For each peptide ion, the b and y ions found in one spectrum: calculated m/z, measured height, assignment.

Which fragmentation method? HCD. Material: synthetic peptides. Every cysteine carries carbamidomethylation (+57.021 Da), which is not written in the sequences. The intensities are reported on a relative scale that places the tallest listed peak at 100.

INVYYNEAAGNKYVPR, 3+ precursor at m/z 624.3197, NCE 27
x=1381.686 y=1 y12+
x=1218.623 y=3 y11+
x=1104.580 y=3 y10+
x=975.537 y=6 y9+
x=904.500 y=7 y8+
x=879.434 y=30 y15++
x=833.463 y=8 y7+
x=822.412 y=68 y14++
x=776.441 y=2 y6+
x=772.878 y=100 y13++
x=691.347 y=80 y12++
x=662.398 y=2 y5+
x=609.815 y=24 y11++
x=552.793 y=4 y10++
x=534.303 y=5 y4+
x=490.266 y=1 b4+
x=488.272 y=5 y9++
x=452.754 y=2 y8++
x=371.240 y=5 y3+
x=327.203 y=17 b3+
x=272.172 y=13 y2+
x=228.134 y=72 b2+
x=186.124 y=6 y3++
x=175.119 y=1 y1+

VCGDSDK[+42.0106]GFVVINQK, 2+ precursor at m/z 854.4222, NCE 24
x=1561.732 y=3 b14+
x=1448.738 y=77 y13+
x=1433.673 y=6 b13+
x=1391.717 y=11 y12+
x=1319.630 y=26 b12+
x=1276.690 y=31 y11+
x=1206.546 y=41 b11+
x=1189.658 y=25 y10+
x=1107.478 y=46 b10+
x=1074.631 y=34 y9+
x=1008.409 y=33 b9+
x=904.525 y=85 y8+
x=861.341 y=9 b8+
x=847.504 y=22 y7+
x=804.888 y=69 y14++
x=804.319 y=26 b7+
x=781.369 y=4 b14++
x=724.873 y=13 y13++
x=700.435 y=46 y6+
x=634.214 y=16 b6+
x=603.777 y=3 b11++
x=601.367 y=85 y5+
x=519.187 y=8 b5+
x=502.298 y=89 y4+
x=432.155 y=21 b4+
x=389.214 y=100 y3+
x=317.128 y=9 b3+
x=275.171 y=17 y2+
x=260.106 y=62 b2+
x=147.113 y=9 y1+

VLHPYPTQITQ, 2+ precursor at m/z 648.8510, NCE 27
x=1150.625 y=17 b10+
x=1049.578 y=46 b9+
x=947.483 y=2 y8+
x=936.494 y=40 b8+
x=808.435 y=4 b7+
x=687.367 y=3 y6+
x=610.335 y=15 b5+
x=575.816 y=18 b10++
x=525.293 y=7 b9++
x=489.267 y=1 y4+
x=468.751 y=11 b8++
x=404.721 y=2 b7++
x=361.208 y=6 y3+
x=350.219 y=20 b3+
x=248.124 y=100 y2+
x=147.076 y=60 y1+

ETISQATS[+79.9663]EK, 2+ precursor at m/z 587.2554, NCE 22
x=1044.461 y=2 y9+
x=943.413 y=31 y8+
x=830.329 y=100 y7+
x=743.297 y=13 y6+
x=731.357 y=2 b7+
x=630.309 y=3 b6+
x=615.239 y=65 y5+
x=559.272 y=3 b5+
x=544.201 y=24 y4+
x=522.734 y=5 y9++
x=472.210 y=23 y8++
x=443.154 y=27 y3+
x=431.214 y=4 b4+
x=415.668 y=16 y7++
x=372.152 y=2 y6++
x=344.182 y=7 b3+
x=276.155 y=4 y2+
x=231.098 y=23 b2+
x=147.113 y=5 y1+

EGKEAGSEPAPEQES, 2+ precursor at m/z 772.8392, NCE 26
x=1310.586 y=14 b13+
x=1182.527 y=19 b12+
x=1030.432 y=19 y10+
x=956.432 y=91 b10+
x=886.379 y=9 y8+
x=788.342 y=44 b8+
x=757.336 y=63 y7+
x=720.318 y=21 b14++
x=660.284 y=6 y6+
x=659.299 y=10 b7+
x=655.797 y=10 b13++
x=591.767 y=4 b12++
x=589.246 y=100 y5+
x=515.246 y=12 b5+
x=444.209 y=6 b4+
x=363.151 y=12 y3+
x=235.092 y=6 y2+

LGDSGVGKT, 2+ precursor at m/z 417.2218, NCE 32
x=720.352 y=100 y8+
x=663.331 y=31 y7+
x=548.304 y=38 y6+
x=461.272 y=17 y5+
x=430.193 y=3 b5+
x=404.250 y=9 y4+
x=373.172 y=2 b4+
x=305.182 y=45 y3+
x=286.140 y=13 b3+
x=248.160 y=18 y2+
x=171.113 y=33 b2+
x=120.066 y=11 y1+

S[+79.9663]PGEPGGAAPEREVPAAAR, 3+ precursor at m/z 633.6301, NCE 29
x=817.916 y=6 y17++
x=789.405 y=26 y16++
x=724.884 y=100 y15++
x=676.357 y=6 y14++
x=647.847 y=3 y13++
x=619.336 y=2 y12++
x=583.817 y=4 y11++
x=548.299 y=5 y10++
x=485.283 y=4 y5+
x=451.122 y=3 b4+
x=322.080 y=2 b3+
x=265.058 y=3 b2+
x=175.119 y=1 y1+

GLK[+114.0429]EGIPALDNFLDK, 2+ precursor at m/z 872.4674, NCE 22
x=1597.822 y=1 b14+
x=1482.795 y=2 b13+
x=1369.711 y=2 b12+
x=1331.684 y=15 y12+
x=1202.642 y=18 y11+
x=1145.620 y=3 y10+
x=1108.600 y=2 b10+
x=1032.536 y=100 y9+
x=993.573 y=4 b9+
x=935.483 y=2 y8+
x=880.489 y=2 b8+
x=864.446 y=6 y7+
x=843.957 y=3 y14++
x=787.415 y=21 y13++
x=751.362 y=6 y6+
x=712.399 y=68 b6+
x=636.335 y=4 y5+
x=599.315 y=4 b5+
x=542.293 y=25 b4+
x=522.292 y=2 y4+
x=413.251 y=19 b3+
x=375.224 y=2 y3+
x=262.140 y=2 y2+
x=147.113 y=1 y1+

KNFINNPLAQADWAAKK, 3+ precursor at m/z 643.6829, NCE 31
x=1326.680 y=1 b12+
x=1198.658 y=5 y11+
x=1101.605 y=4 y10+
x=1012.557 y=6 b9+
x=988.521 y=52 y9+
x=941.520 y=6 b8+
x=917.484 y=24 y8+
x=900.973 y=5 y16++
x=843.952 y=3 y15++
x=828.436 y=2 b7+
x=789.425 y=26 y7+
x=770.418 y=4 y14++
x=731.383 y=100 b6+
x=718.388 y=17 y6+
x=713.875 y=3 y13++
x=656.854 y=2 y12++
x=617.341 y=15 b5+
x=606.330 y=2 b11++
x=603.361 y=17 y5+
x=599.833 y=15 y11++
x=551.306 y=1 y10++
x=506.782 y=3 b9++
x=503.298 y=7 b4+
x=494.764 y=7 y9++
x=471.264 y=4 b8++
x=459.246 y=4 y8++
x=417.282 y=11 y4+
x=414.722 y=18 b7++
x=395.216 y=4 y7++
x=390.214 y=4 b3+
x=366.195 y=38 b6++
x=346.245 y=10 y3+
x=309.174 y=2 b5++
x=302.184 y=3 y5++
x=275.208 y=10 y2+
x=243.145 y=3 b2+
x=147.113 y=10 y1+

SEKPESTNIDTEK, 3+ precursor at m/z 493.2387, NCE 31
x=1133.532 y=6 y10+
x=907.437 y=4 y8+
x=873.395 y=24 b8+
x=820.405 y=10 y7+
x=759.352 y=13 b7+
x=719.357 y=58 y6+
x=658.304 y=19 b6+
x=631.317 y=24 y11++
x=605.314 y=61 y5+
x=571.272 y=25 b5+
x=567.270 y=8 y10++
x=492.230 y=100 y4+
x=442.230 y=6 b4+
x=437.201 y=4 b8++
x=377.203 y=42 y3+
x=345.177 y=5 b3+
x=329.656 y=7 b6++
x=303.161 y=8 y5++
x=286.140 y=5 b5++
x=276.155 y=12 y2+
x=217.082 y=33 b2+
x=147.113 y=28 y1+

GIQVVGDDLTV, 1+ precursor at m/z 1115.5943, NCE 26
x=998.515 y=40 b10+
x=945.489 y=11 y9+
x=897.468 y=59 b9+
x=817.430 y=15 y8+
x=784.384 y=30 b8+
x=718.362 y=42 y7+
x=669.357 y=16 b7+
x=619.293 y=11 y6+
x=554.330 y=15 b6+
x=497.308 y=55 b5+
x=398.240 y=100 b4+
x=299.171 y=58 b3+